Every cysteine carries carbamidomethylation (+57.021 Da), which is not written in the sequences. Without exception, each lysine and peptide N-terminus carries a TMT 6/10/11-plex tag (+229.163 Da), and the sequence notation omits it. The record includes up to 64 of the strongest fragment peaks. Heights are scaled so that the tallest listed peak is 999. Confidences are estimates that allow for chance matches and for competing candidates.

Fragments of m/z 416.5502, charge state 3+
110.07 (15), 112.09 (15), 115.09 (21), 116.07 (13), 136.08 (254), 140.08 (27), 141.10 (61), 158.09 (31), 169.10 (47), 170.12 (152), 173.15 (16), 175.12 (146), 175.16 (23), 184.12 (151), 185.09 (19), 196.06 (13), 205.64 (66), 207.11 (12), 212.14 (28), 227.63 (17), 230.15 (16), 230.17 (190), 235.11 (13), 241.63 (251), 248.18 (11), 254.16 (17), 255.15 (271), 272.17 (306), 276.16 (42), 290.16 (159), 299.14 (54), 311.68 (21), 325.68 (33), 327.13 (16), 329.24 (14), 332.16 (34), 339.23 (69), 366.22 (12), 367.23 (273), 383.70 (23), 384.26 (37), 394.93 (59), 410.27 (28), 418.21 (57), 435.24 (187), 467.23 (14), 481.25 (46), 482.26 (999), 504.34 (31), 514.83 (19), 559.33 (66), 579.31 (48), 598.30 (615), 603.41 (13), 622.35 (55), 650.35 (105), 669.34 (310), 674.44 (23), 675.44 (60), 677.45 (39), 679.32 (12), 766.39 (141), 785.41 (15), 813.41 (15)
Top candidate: HDPAYYPR
Confidence in the match: secure, 99%
Runners-up: -
PTMs: only the fixed ones
Chemical formula: C55[13C]4H83N14[15N]O15
Calculated mass: 1246.6298 Da
Mass error: -0.8 ppm
Explained intensity: 84%
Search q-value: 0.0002
Protein: coproporphyrinogen oxidase (CTHT_0005000, G0RY10)
Protein positions: 189-196
Observed mass: 1246.629 Da
Residues whose order the peaks leave open: none
Annotation:
  110.07 immonium H
  112.09 immonium R-NH3
  136.08 immonium Y
  141.10 int(PA-CO)
  158.09 y1-NH3
  169.10 int(PA)
  175.12 y1
  184.12 b1²⁺
  207.11 int(AY-CO)
  230.17 whole tag
  235.11 int(AY)
  241.63 b2²⁺
  254.16 y2-H2O
  255.15 y2-NH3
  272.17 y2
  290.16 b3²⁺
  299.14 int(YY-CO)
  325.68 b4²⁺
  327.13 int(YY)
  332.16 int(PAY)
  339.23 a1
  367.23 b1
  383.70 y6²⁺
  418.21 y3-NH3
  435.24 y3
  482.26 b2
  579.31 b3
  598.30 y4
  622.35 a4
  650.35 b4
  669.34 y5
  766.39 y6
  785.41 a5
  813.41 b5

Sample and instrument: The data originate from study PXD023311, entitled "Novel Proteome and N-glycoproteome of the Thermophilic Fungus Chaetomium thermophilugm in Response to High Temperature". organism=Thermochaetoides thermophila. Enzyme: trypsin. Which instrument and fragmentation? Q Exactive Plus and HCD.